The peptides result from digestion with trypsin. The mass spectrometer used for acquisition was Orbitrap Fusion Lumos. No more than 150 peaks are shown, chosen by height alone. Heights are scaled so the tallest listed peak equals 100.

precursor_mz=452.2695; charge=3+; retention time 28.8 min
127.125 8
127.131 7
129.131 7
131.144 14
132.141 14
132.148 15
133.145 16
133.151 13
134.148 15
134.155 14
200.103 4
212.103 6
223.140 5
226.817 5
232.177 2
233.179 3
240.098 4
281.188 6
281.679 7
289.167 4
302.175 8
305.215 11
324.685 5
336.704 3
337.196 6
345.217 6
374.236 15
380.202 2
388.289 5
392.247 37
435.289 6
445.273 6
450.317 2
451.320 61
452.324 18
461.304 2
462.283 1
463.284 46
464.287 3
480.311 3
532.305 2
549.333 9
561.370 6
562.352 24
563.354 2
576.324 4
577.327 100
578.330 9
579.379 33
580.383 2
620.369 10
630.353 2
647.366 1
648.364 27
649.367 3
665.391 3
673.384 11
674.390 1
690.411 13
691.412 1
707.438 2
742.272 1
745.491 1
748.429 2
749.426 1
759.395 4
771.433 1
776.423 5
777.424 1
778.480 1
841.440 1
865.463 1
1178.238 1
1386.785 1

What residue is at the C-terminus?
K = lysine.

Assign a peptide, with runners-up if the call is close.
(+304.21)-SANAQQK(+304.21)
Certainty: almost certain, 99%

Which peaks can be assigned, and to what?
reporter ion 127.125
reporter ion 127.131
reporter ion 129.131
reporter ion 131.144
reporter ion 132.141
reporter ion 132.148
reporter ion 133.145
reporter ion 133.151
reporter ion 134.148
reporter ion 134.155
internal AQ 200.103
y2-NH3 2+ 281.679
intact tag 305.215
b1 392.247
a2 435.289
b2-H2O 445.273
b2 463.284
b2 isotope 464.287
a3 549.333
y2-H2O 561.370
y2-NH3 562.352
y2-NH3 isotope 563.354
b3 577.327
b3 isotope 578.330
y2 579.379
y2 isotope 580.383
a4 620.369
b4-H2O 630.353
b4 648.364
b4 isotope 649.367
y3-NH3 690.411
y3-NH3 isotope 691.412
y3 707.438
a5 748.429
a5 isotope 749.426
b5-NH3 759.395
b5 776.423
b5 isotope 777.424
y4 778.480

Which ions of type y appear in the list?
y2, y3 and y4.

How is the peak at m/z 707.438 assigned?
The annotation at m/z 707.438 is y3, which stands for the last 3 residues (QQK), charge 1+.